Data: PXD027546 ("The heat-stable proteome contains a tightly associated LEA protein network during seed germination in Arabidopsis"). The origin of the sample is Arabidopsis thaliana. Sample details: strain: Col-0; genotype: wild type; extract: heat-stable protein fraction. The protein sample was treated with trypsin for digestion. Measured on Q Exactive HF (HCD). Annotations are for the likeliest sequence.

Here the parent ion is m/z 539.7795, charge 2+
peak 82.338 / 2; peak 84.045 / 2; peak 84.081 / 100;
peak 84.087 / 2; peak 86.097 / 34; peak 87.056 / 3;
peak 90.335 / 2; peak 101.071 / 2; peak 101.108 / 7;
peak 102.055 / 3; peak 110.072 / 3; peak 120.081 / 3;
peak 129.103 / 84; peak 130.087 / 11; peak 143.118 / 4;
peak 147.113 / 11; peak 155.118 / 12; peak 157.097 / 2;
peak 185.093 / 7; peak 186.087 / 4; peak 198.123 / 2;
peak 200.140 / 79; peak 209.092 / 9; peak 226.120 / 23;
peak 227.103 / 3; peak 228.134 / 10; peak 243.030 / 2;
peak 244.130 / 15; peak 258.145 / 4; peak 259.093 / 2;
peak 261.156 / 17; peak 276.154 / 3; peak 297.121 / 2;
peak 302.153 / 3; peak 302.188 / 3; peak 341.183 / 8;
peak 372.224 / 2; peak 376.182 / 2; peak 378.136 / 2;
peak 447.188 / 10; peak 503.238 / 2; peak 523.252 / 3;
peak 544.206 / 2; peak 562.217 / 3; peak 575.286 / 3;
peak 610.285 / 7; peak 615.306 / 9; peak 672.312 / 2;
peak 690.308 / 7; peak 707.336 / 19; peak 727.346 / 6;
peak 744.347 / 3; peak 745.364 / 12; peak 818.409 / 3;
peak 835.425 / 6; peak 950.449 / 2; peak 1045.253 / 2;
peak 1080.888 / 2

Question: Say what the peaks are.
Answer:
147.113: y(1) +K
261.156: y(2) +N
376.182: y(3) +D
523.252: y(4) +F
610.285: y(5) +S
707.336: y(6) +P
835.425: y(7) +K
950.449: y(8) +D
244.130: b(2) +KD
372.224: b(3) +K
818.409: b(7)
129.103: y(1)-H2O
130.087: y(1)-NH3
690.308: y(6)-NH3
226.120: b(2)-H2O
227.103: b(2)-NH3
101.108: a(1)
341.183: int. DKP
447.188: int. PSFD
84.081: Imm-K-NH3
87.056: Imm-N
120.081: Imm-F

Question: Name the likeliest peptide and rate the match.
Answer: KDKPSFDNK (near certain, 99%)

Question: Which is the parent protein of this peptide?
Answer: Vicilin-like seed storage protein At2g28490 (At2g28490, Q9SK09), residues 335 to 343 (not unique: other genes encoding it, 4).

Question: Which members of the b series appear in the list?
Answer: b2, b3 and b7.